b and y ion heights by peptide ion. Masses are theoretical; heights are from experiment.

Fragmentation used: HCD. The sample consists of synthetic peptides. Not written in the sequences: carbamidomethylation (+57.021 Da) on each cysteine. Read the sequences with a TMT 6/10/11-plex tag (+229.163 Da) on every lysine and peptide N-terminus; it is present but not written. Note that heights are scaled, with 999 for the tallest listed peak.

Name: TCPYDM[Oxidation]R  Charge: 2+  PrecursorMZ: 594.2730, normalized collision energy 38
175.12 130 y1
322.15 389 y2
331.22 117 b1
491.25 285 b2
588.30 13 b3
697.30 26 y5
751.36 104 b4
866.39 999 b5

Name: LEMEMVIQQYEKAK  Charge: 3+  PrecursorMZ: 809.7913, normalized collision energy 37
343.25 444 b1
376.28 999 y1
402.79 222 y3++
447.31 333 y2
472.30 333 b2
548.84 222 y5++
603.34 222 b3
612.87 111 y6++
676.90 222 y7++
732.38 555 b4
782.98 111 y9++
848.50 111 y10++
863.42 666 b5
933.61 222 y4
962.49 888 b6
978.54 222 y12++
991.03 222 b12++
1043.06 222 y13++
1075.57 444 b7
1096.68 333 y5
1203.63 222 b8
1224.74 111 y6
1352.79 111 y7
1465.88 222 y8

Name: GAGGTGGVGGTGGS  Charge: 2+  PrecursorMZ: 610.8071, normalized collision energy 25
106.05 30 y1
163.07 20 y2
220.09 60 y3
321.14 180 y4
378.16 140 y5
435.18 340 y6
472.27 30 b4
534.25 60 y7
573.32 140 b5
591.27 50 y8
630.34 120 b6
648.29 40 y9
687.36 280 b7
786.43 999 b8
843.45 420 b9
900.47 240 b10
1001.52 250 b11
1058.54 60 b12

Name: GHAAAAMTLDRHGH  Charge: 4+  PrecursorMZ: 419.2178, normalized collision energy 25
156.08 320 y1
212.63 709 b2++
213.10 150 y2
248.15 889 b3++
253.63 100 y4++
283.67 749 b4++
287.19 50 b1
311.15 20 y5++
319.18 500 b5++
350.16 50 y3
354.70 390 b6++
367.69 50 y6++
370.18 10 y10+++
417.54 30 y12+++
418.21 200 y7++
420.22 70 b7++
424.25 999 b2
442.24 30 b11+++
470.75 60 b8++
483.73 250 y8++
487.92 60 b12+++
495.29 110 b3
506.26 90 y4
506.93 130 b13+++
519.25 380 y9++
554.77 729 y10++
566.32 50 b4
584.80 20 b10++
590.29 400 y11++
621.29 110 y5
625.81 100 y12++
637.36 40 b5
662.85 40 b11++
708.40 40 b6
734.37 80 y6
835.42 90 y7
839.44 10 b7
966.46 30 y8

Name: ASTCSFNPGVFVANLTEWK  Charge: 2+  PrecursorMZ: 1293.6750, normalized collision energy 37
301.21 280 b1
376.28 519 y1
388.24 210 b2
489.29 190 b3
562.36 669 y2
649.32 270 b4
691.40 250 y3
736.35 450 b5
792.45 330 y4
883.42 450 b6
905.53 150 y5
997.46 999 b7
1019.57 180 y6
1090.61 270 y7
1094.51 50 b8
1151.54 170 b9
1189.68 90 y8
1250.60 150 b10
1336.75 160 y9
1397.67 70 b11
1492.84 30 y11
1496.74 30 b12
1589.89 110 y12

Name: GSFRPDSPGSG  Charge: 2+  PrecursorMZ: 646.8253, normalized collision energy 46
163.07 117 y2
220.09 78 y3
317.15 636 y4
374.22 493 b2
387.73 52 b5++
404.18 143 y5
445.24 999 b6++
488.76 65 b7++
521.29 739 b3
616.26 143 y7
772.36 65 y8
889.47 130 b6
919.43 52 y9

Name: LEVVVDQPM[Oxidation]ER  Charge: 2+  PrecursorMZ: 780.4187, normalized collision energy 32
175.12 190 y1
304.16 50 y2
343.25 220 b1
472.30 400 b2
548.25 30 y4
571.37 300 b3
670.43 360 b4
676.31 390 y5
769.50 180 b5
791.34 30 y6
884.53 999 b6
890.40 30 y7
989.47 40 y8
1012.59 230 b7
1088.54 50 y9
1217.58 50 y10

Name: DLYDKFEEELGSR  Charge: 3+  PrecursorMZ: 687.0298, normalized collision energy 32
175.12 180 y1
262.15 10 y2
319.17 30 y3
345.20 170 b1
432.26 260 y4
458.28 70 b2
547.32 130 b5++
561.30 120 y5
620.85 110 b6++
621.34 100 b3
662.36 999 y9++
685.37 270 b7++
690.34 110 y6
719.87 80 y10++
736.37 480 b4
749.90 280 b8++
801.40 140 y11++
814.42 609 b9++
819.38 50 y7
857.95 270 y12++
870.96 190 b10++
899.47 160 b11++
942.99 240 b12++
966.45 70 y8